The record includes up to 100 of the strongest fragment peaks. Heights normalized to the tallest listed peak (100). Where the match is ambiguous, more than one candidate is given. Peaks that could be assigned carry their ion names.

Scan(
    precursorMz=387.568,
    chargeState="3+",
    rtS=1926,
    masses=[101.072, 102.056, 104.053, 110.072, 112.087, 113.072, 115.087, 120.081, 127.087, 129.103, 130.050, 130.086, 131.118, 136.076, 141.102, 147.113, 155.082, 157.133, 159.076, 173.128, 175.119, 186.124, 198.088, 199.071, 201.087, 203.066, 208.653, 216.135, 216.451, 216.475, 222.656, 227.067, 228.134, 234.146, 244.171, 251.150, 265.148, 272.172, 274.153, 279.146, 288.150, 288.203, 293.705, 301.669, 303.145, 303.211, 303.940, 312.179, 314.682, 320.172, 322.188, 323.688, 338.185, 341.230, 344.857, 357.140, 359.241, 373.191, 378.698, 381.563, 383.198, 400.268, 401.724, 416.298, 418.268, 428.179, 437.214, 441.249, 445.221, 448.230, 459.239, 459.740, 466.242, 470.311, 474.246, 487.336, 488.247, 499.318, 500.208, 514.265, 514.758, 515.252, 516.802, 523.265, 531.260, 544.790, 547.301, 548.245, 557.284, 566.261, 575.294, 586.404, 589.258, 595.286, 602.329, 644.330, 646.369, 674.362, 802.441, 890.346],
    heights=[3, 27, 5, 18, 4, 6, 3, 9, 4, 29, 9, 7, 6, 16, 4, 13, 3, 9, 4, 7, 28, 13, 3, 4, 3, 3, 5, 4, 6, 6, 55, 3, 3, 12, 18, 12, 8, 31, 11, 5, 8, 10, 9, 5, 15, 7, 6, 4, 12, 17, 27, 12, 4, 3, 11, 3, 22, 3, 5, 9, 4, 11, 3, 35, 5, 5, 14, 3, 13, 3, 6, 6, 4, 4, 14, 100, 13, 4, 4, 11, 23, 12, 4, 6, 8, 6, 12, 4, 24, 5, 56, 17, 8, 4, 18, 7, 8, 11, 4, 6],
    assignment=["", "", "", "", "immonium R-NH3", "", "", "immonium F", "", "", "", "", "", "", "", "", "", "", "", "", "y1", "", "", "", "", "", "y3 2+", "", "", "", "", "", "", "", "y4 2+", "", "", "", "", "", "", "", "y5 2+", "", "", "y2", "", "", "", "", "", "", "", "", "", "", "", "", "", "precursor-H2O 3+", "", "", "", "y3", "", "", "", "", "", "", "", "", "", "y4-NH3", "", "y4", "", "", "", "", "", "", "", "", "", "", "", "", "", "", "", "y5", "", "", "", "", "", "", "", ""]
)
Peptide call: VDNFVVALKR 85%
Mods: none; Calculated monoisotopic mass: 1159.6713 Da; Cleavages seen: 5 of 9; Species: Mus musculus; Stretches of unproven order: V1-V5
Likely also present: IQDSLSDKPR [z=3] - y2 (272.17); y3 (400.27); y5 (602.33); b6 (644.33); y7 (802.44)

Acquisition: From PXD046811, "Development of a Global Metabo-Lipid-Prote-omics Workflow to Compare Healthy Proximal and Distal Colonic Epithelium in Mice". The sample material stems from Mus musculus. Recorded for this sample: genotype: wild type; health: healthy. Enzyme used for proteolysis: trypsin. Run on Q Exactive HF-X, fragmented with HCD.